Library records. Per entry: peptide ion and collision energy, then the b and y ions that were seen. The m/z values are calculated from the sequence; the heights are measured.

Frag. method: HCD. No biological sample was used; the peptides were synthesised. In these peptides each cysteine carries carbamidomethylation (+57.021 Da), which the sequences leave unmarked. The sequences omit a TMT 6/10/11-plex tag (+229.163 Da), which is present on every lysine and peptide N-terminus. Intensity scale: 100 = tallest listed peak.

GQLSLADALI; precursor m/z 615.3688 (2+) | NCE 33
132.1019 6 y1
245.1860 25 y2
415.2502 9 b2
528.3343 30 b3
615.3663 92 b4
728.4504 37 b5
799.4875 13 b6
914.5145 68 b7
985.5516 100 b8
1098.6356 10 b9

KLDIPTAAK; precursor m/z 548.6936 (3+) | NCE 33
294.2177 2 b1²⁺
350.7597 2 b2²⁺
358.7289 11 y5²⁺
376.2757 4 y1
408.2732 100 b3²⁺
447.3128 6 y2
464.8152 24 b4²⁺
513.3416 4 b5²⁺
518.3500 7 y3
563.8654 4 b6²⁺
599.3840 2 b7²⁺
619.3976 5 y4
634.9026 1 b8²⁺
716.4504 15 y5
815.5391 4 b3
829.5345 7 y6
928.6232 2 b4

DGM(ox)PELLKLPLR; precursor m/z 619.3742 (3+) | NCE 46
175.1190 100 y1
193.1315 1 y3²⁺
288.2030 5 y2
345.1971 40 b1
385.2558 45 y3
402.2186 56 b2
428.3025 7 y5²⁺
484.8445 5 y6²⁺
498.3398 26 y4
541.3866 17 y7²⁺
549.2540 26 b3
605.9079 3 y8²⁺
654.4343 40 y9²⁺
679.8914 2 b8²⁺
775.3494 3 b5
855.5977 16 y5
888.4334 2 b6
968.6818 13 y6
1081.7659 10 y7
1210.8085 5 y8
1307.8612 13 y9